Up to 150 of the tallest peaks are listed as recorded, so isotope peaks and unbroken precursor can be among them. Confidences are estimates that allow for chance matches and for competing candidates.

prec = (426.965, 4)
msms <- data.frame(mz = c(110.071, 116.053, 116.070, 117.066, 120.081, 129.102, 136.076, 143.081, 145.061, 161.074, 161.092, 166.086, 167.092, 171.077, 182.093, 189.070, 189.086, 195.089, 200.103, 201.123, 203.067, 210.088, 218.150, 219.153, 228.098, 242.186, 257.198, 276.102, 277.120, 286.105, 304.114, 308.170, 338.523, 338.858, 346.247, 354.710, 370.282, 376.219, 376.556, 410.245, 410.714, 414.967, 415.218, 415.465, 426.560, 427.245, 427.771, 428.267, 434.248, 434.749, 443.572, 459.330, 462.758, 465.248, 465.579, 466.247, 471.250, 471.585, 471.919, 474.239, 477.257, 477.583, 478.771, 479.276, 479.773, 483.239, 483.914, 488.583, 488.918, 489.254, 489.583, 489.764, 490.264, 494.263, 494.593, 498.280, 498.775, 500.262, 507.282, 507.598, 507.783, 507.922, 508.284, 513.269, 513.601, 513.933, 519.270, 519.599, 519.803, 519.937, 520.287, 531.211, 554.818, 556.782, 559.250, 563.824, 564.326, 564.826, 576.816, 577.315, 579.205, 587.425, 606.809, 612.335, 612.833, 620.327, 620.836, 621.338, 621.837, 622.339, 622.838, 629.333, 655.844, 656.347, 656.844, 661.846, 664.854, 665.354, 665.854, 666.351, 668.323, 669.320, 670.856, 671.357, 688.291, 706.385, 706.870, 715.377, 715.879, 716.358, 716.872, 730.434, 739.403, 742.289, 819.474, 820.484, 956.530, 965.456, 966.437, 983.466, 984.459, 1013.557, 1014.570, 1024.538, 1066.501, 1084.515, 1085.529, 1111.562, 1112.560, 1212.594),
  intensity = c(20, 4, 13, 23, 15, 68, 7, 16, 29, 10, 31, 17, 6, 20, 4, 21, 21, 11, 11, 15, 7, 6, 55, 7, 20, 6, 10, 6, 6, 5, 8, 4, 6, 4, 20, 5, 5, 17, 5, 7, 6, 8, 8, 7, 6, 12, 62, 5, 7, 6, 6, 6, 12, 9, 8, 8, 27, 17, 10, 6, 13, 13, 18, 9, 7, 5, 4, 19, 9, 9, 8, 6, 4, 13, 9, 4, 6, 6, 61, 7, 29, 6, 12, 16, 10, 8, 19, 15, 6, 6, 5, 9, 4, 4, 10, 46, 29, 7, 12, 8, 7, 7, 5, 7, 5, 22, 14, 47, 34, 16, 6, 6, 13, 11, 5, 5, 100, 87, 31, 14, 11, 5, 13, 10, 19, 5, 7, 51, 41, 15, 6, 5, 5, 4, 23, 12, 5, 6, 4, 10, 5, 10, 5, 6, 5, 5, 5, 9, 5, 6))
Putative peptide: MGSTSDLGHCEKIKKA
How sure: very strong, 99%
Explained intensity: 57%
Bond coverage: 12 of 15
Protein's organism: Homo sapiens
Measured neutral mass: 1703.831 Da
Residues whose order the peaks leave open: M1-G2, C10-E11, K15-A16
Fragment matches:
mz,ion
218.150,y2
346.247,y3
459.330,y4
587.425,y5
819.474,y7
410.245,y7^2
956.530,y8
478.771,y8^2
1013.557,y9
507.282,y9^2
338.523,y9^3
563.824,y10^2
376.219,y10^3
621.338,y11^2
664.854,y12^2
443.572,y12^3
715.377,y13^2
477.257,y13^3
189.070,b2
276.102,b3
579.205,b6
201.123,y2-NH3
498.280,y9-H2O^2
554.818,y10-H2O^2
612.335,y11-H2O^2
655.844,y12-H2O^2
706.870,y13-NH3^2
161.074,a2
117.066,internal GS-CO
145.061,internal GS
161.092,internal ST-CO
167.092,internal GH-CO
171.077,internal ST-H2O
189.086,internal ST
195.089,internal GH
203.067,internal SD
242.186,internal KI
257.198,internal KK
286.105,internal TSD-H2O
304.114,internal TSD
308.170,internal LGH
370.282,internal KIK
474.239,internal CEKI
110.071,imm. H
219.153,y2+i
338.858,y9^3+i
376.556,y10^3+i
479.276,y8^2+i
507.783,y9^2+i
508.284,y9^2+2i
564.326,y10^2+i
564.826,y10^2+2i
612.833,y11-H2O^2+i
621.837,y11^2+i
622.339,y11^2+2i
622.838,y11^2+3i
656.347,y12-H2O^2+i
656.844,y12-H2O^2+2i
665.354,y12^2+i
665.854,y12^2+2i
666.351,y12^2+3i
715.879,y13^2+i
820.484,y7+i
1014.570,y9+i

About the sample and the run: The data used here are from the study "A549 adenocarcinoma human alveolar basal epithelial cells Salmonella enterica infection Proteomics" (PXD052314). The study's record names Escherichia coli and Homo sapiens. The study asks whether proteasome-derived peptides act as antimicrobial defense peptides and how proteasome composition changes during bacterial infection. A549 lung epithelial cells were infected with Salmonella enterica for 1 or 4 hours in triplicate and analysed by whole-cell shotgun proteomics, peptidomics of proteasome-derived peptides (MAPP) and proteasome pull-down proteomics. Digestion enzyme: none used. Fragmentation by HCD; spectra measured on Orbitrap Exploris 480.